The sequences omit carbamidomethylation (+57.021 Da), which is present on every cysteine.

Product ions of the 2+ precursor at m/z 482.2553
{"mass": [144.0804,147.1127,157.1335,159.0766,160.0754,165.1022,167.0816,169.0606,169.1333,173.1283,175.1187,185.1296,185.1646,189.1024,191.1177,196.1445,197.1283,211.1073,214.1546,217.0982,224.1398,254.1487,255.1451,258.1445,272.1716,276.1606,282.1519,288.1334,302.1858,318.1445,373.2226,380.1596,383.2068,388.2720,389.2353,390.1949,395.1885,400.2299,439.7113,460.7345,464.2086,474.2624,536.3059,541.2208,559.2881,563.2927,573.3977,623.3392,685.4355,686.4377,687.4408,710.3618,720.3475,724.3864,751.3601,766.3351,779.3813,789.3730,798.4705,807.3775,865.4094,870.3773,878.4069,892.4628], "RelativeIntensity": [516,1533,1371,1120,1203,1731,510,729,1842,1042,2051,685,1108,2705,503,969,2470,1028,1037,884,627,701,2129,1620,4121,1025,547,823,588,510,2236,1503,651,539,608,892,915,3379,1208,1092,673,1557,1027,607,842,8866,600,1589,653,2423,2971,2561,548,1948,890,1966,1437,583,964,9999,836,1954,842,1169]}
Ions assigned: 175.1187 (y1 +R) | 272.1716 (y2 +P) | 400.2299 (y3 +Q) | 563.2927 (y4 +Y) | 282.1519 (y4(2+)) | 710.3618 (y5 +F) | 779.3813 (y6 +S[Dehydrated]) | 390.1949 (y6(2+)) | 892.4628 (y7 +L) | 185.1296 (b2 +AL) | 254.1487 (b3 +S[Dehydrated]) | 255.1451 (y2-NH3) | 383.2068 (b4-H2O) | 157.1335 (a2) | 380.1596 (internal S[Dehydrated]FY)
Suggested sequence: ALS[Dehydrated]FYQPR
How sure: 90%
Mods: dehydration on S3; Monoisotopic mass: 962.4974 Da; Precursor mass error: -1.4 ppm; Intensity explained: 33%; Cleavages seen: 7 of 7; Protein: Pregnancy zone protein (Pzp, Q61838); Location: 1206-1213; Species: Mus musculus; Precursor neutral mass: 962.496 Da; Residues whose order the peaks leave open: none

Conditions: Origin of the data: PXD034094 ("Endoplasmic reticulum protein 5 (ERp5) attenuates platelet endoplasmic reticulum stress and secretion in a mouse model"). This sample is of Mus musculus origin. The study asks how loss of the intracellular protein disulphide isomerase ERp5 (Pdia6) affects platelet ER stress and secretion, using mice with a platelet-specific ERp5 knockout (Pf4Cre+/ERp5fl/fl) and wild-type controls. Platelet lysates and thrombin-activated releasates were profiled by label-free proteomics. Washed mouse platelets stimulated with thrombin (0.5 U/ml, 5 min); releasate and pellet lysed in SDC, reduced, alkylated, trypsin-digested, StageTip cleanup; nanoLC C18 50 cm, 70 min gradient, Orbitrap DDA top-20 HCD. The sample: genotype: wild type; material: platelet releasate; treatment: thrombin 0.5 U/ml; time: 5 min; sex: male. The enzyme used for digestion was trypsin. Run on Q Exactive HF, fragmented with HCD.